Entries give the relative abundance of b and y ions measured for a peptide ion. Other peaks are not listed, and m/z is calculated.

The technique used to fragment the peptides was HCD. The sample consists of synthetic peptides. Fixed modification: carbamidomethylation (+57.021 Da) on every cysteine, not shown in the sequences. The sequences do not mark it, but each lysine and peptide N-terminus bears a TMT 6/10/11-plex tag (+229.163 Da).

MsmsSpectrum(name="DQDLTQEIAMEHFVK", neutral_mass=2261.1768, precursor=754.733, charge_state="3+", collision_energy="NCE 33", data=[(345.197,0.05,"b1"),(376.276,0.85,"y1"),(380.239,0.56,"y4(2+)"),(444.761,0.10,"y5(2+)"),(473.256,0.06,"b2"),(475.344,0.93,"y2"),(510.281,0.10,"y6(2+)"),(545.799,0.17,"y7(2+)"),(588.283,0.36,"b3"),(602.341,0.11,"y8(2+)"),(622.413,1.00,"y3"),(701.367,0.42,"b4"),(759.471,0.55,"y4"),(802.414,0.27,"b5"),(820.893,0.27,"b12(2+)"),(837.958,0.04,"y12(2+)"),(888.514,0.28,"y5"),(894.427,0.16,"b13(2+)"),(930.473,0.19,"b6"),(943.961,0.09,"b14(2+)"),(1019.555,0.20,"y6"),(1059.516,0.59,"b7"),(1090.592,0.23,"y7"),(1172.600,0.16,"b8"),(1243.637,0.22,"b9"),(1374.677,0.06,"b10"),(1503.720,0.17,"b11")])

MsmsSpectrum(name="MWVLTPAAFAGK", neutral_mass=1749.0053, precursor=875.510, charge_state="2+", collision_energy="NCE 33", data=[(361.211,0.41,"b1"),(376.276,0.09,"y1"),(433.297,0.21,"y2"),(445.768,0.02,"y7(2+)"),(504.334,0.17,"y3"),(547.290,0.44,"b2"),(646.358,0.51,"b3"),(651.403,0.14,"y4"),(722.440,0.10,"y5"),(759.443,0.48,"b4"),(793.477,0.04,"y6"),(860.490,0.61,"b5"),(890.530,1.00,"y7"),(991.577,0.29,"y8"),(1028.580,0.04,"b7"),(1099.617,0.04,"b8"),(1104.661,0.24,"y9"),(1203.730,0.11,"y10"),(1246.686,0.02,"b9"),(1317.723,0.02,"b10"),(1389.809,0.08,"y11")])

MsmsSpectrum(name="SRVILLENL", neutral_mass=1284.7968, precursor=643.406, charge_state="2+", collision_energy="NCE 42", data=[(132.102,0.17,"y1"),(246.145,0.20,"y2"),(317.202,0.05,"b1"),(375.187,0.04,"y3"),(399.774,0.82,"b5(2+)"),(456.316,0.62,"b6(2+)"),(473.303,0.19,"b2"),(520.837,1.00,"b7(2+)"),(572.372,0.09,"b3"),(577.858,0.39,"b8(2+)"),(685.456,0.22,"b4"),(798.540,0.40,"b5"),(911.624,0.18,"b6"),(1040.667,0.17,"b7"),(1154.709,0.05,"b8")])

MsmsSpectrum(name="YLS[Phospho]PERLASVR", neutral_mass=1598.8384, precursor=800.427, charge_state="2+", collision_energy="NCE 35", data=[(175.119,1.00,"y1"),(274.187,0.12,"y2"),(361.219,0.12,"y3"),(393.234,0.97,"b1"),(432.257,0.15,"y4"),(464.272,0.16,"y8(2+)"),(506.318,0.55,"b2"),(545.341,0.31,"y5"),(701.442,0.15,"y6"),(927.537,0.33,"y8")])